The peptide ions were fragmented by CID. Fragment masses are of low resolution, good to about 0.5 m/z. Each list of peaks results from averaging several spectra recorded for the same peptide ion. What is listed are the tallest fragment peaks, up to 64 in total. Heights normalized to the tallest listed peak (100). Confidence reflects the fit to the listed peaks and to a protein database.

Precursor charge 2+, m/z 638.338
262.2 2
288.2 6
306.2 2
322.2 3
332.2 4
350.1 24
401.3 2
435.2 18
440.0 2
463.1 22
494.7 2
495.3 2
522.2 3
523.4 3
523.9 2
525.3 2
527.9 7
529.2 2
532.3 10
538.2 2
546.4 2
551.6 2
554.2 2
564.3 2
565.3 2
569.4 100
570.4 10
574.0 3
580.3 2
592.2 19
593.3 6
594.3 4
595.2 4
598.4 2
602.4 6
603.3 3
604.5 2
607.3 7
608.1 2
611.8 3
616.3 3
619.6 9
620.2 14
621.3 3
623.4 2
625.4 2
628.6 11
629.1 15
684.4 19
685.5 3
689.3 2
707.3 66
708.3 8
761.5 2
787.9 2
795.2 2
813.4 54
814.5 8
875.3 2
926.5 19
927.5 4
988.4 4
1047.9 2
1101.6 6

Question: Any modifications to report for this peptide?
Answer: The answer is yes: cyclisation to pyroglutamate on Q1.

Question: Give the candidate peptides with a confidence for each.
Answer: Q(pyro)THIEDPALIR
Est. probability: 0.99

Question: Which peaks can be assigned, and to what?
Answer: 288.2 is y2; 322.2 is a3; 332.2 is b3-H2O; 350.1 is b3; 401.3 is y3; 435.2 is a4; 463.1 is b4; 532.3 is y9++; 569.4 is y5; 570.4 is y5 13C; 592.2 is b5; 593.3 is b5 13C; 629.1 is p-H2O++; 684.4 is y6; 685.5 is y6 13C; 689.3 is b6-H2O; 707.3 is b6; 708.3 is b6 13C; 813.4 is y7; 814.5 is y7 13C; 875.3 is b8; 926.5 is y8; 927.5 is y8 13C; 988.4 is b9; 1101.6 is b10

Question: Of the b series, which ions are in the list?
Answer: b3, b4, b5, b6, b8, b9 and b10.

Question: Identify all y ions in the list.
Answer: y2, y3, y5, y6, y7, y8 and y9.

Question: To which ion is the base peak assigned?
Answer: The peak at m/z 569.4 comes from y5, that is, the last 5 residues (PALIR), charge 1+.